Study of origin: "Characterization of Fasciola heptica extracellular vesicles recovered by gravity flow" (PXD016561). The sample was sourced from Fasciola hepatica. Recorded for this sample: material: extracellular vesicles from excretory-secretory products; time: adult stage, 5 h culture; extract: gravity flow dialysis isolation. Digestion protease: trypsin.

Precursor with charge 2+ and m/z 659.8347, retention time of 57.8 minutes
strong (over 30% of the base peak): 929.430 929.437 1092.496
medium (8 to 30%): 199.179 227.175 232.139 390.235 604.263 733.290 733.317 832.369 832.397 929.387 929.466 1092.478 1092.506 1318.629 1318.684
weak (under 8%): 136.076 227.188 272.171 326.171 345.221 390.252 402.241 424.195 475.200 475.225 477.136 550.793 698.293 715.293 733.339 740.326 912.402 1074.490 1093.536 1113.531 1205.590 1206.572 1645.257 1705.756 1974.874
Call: ILYPVEEGADGR
Probability correct: 99%
Modifications: none | Elemental formula: C58H91N15O20 | Calculated monoisotopic mass: 1317.6565 Da | Matched intensity: 54% | Protein: Heat shock 70 kDa protein 4 (D915_008102, A0A4E0R492) | Protein's organism: Fasciola hepatica
Identified fragments:
136.08	imm(Y)
199.18	a2
227.18	b2
232.14	y2
326.17	internal PVE
390.24	b3
475.23	y5
604.26	y6
715.29	y7-18
733.32	y7
832.37	y8
912.40	y9-17
929.43	y9
1074.49	y10-18
1092.50	y10
1205.59	y11